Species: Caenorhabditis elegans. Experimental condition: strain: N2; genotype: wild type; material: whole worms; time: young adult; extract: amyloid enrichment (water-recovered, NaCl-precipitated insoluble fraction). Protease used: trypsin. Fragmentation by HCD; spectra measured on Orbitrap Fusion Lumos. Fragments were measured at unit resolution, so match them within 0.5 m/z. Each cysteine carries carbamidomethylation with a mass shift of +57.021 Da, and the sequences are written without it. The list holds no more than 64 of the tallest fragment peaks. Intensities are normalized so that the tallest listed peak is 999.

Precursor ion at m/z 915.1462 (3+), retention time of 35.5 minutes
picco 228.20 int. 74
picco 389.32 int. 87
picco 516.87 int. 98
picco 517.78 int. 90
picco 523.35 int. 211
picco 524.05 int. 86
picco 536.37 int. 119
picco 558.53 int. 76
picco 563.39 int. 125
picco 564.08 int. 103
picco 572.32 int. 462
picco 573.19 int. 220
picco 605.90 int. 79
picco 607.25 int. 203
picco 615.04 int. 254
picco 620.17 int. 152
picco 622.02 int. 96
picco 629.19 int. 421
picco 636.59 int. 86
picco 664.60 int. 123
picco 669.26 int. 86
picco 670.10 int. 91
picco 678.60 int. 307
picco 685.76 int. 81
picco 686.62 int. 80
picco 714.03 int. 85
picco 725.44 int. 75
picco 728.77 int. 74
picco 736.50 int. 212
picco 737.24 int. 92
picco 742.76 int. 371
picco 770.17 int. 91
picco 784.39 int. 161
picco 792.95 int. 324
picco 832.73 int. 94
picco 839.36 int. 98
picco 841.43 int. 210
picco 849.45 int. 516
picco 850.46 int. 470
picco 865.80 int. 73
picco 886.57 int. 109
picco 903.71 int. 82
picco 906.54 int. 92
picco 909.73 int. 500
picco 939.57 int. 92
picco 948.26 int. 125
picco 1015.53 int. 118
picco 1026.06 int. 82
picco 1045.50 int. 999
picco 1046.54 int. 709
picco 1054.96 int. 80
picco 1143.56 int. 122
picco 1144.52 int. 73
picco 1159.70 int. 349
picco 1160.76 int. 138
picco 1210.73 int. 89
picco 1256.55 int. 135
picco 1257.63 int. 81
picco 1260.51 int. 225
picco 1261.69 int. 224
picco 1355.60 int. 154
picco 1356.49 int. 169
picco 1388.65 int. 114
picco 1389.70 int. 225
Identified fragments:
389.32 y4+
536.37 y5+
572.32 b11++
607.25 y6+
629.19 b12++
669.26 b13-H2O++
670.10 b19+++ or b13-NH3++
678.60 b13++
736.50 y7+
742.76 b14++
792.95 b15++
849.45 y8+
886.57 b9+
948.26 y9+ or b18++
1015.53 b10+
1045.50 y10+
1046.54 y10+ 13C
1143.56 b11+
1144.52 b11+ 13C
1159.70 y11+
1160.76 y11+ 13C
1256.55 b12+
1257.63 b12+ 13C
1260.51 y12+
1261.69 y12+ 13C
1355.60 b13+
1388.65 y13+
Peptide call: DGKKGGTLEEQIVQTNPVLEAFGNAK (99%)
Formula: C119H195N33O41
Monoisotopic mass: 2742.4188 Da
Mass error: -0.7 ppm
Matched intensity: 58%
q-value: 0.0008
Order not shown by the fragments: D1-E9, P17-V18, G23-K26